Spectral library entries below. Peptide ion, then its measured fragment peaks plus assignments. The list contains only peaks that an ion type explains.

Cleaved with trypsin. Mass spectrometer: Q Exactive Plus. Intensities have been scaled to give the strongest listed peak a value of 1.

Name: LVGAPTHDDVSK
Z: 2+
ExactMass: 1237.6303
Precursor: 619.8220
mzs: [86.097,129.102,185.164,213.159,234.144,270.181,563.262,665.290,700.324,898.427,1026.483]
intensities: [0.681,0.152,0.982,0.310,0.101,0.596,0.125,0.145,0.144,1.000,0.627]
assignment: ["imm. L/I","y1-18","a2","b2","y2","b3","y5","internal PTHDDV","y6","y8","y10"]
Match probability: 0.99

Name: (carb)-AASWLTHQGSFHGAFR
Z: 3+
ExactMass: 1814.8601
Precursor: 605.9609
mzs: [159.091,175.119,186.087,195.087,239.114,246.122,255.108,266.123,273.119,274.118,294.156,322.184,367.174,433.219,441.188,450.246,494.737,495.229,572.274,587.301,622.798,679.340,734.379,772.376,815.899,821.403,851.427,878.422,989.461,1006.481,1143.545,1244.595]
intensities: [0.769,0.315,0.585,0.102,0.425,0.211,0.210,0.111,0.286,0.295,0.102,0.057,0.068,0.059,0.198,0.774,0.068,0.063,0.296,0.355,0.274,0.252,0.068,0.224,0.094,0.193,0.072,1.000,0.213,0.977,0.313,0.271]
assignment: ["imm. W","y1","b2","internal HG","internal TH","internal SW-28","b3-18","internal HQ","b3","internal SW","y5^2","y2","internal THQ","y4-17","b4-18","y4","y9-18^2","y9-17^2","b5","y5","y11^2","y12^2","y6","y13^2","y14^2","y7","y15^2","y8","y9-17","y9","y10","y11"]
Match probability: 0.90